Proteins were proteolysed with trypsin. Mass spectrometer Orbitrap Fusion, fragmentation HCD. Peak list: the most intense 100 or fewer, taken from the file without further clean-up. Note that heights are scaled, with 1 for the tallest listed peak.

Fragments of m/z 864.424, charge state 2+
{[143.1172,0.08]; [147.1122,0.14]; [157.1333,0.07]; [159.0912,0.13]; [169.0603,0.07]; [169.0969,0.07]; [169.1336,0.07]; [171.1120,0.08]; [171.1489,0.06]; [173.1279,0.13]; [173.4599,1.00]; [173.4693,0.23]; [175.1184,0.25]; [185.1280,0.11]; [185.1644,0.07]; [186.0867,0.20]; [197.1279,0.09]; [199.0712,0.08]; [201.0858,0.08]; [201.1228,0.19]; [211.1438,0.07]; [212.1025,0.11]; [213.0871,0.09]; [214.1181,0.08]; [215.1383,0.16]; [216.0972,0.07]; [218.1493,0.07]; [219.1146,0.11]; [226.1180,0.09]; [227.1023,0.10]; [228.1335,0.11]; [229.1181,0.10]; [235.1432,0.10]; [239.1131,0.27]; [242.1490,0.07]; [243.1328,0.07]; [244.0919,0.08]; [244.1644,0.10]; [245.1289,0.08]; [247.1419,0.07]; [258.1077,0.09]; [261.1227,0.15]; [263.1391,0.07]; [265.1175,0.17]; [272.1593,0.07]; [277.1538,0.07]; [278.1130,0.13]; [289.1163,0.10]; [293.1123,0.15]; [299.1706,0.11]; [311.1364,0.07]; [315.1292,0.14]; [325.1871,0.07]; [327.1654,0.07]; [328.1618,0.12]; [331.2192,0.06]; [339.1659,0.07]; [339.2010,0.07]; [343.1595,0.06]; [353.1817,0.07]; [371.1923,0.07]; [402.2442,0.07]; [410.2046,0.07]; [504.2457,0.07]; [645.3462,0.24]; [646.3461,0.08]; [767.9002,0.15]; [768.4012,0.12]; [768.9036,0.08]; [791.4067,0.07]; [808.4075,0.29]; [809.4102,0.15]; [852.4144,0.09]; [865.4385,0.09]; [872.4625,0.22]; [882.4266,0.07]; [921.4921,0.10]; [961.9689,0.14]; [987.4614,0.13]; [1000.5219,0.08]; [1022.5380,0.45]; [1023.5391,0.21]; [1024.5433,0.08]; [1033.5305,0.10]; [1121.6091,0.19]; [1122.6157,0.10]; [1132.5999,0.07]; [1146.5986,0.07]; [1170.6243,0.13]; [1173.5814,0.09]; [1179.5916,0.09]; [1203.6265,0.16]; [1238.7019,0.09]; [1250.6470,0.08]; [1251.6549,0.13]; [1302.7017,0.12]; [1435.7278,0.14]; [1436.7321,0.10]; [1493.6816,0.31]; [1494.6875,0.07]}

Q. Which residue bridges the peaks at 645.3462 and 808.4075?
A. A residue mass of 163.0633, that of tyrosine (Y), matches the observed gap of 163.0613.

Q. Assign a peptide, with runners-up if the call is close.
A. YEGQEVTLYGWVQR
Estimated probability: 99%

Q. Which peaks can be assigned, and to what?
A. y(8) 1022.5380, y(6) 808.4075, y(1) 175.1184, y(5) 645.3462, y(8)+i 1023.5391, y(9) 1121.6091, a(2) 265.1175, y(6)+i 809.4102, b(2) 293.1123, y(12) 1435.7278, W immonium 159.0912, y(9)+i 1122.6157, y(12)+i 1436.7321, y(7) 921.4921, y(5)+i 646.3461, y(8)+2i 1024.5433, y(10) 1250.6470, y(3) 402.2442

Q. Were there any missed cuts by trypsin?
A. Zero missed sites.

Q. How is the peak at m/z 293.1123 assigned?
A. m/z 293.1123 is identified as b(2), representing the first 2 residues (YE), charge 1+.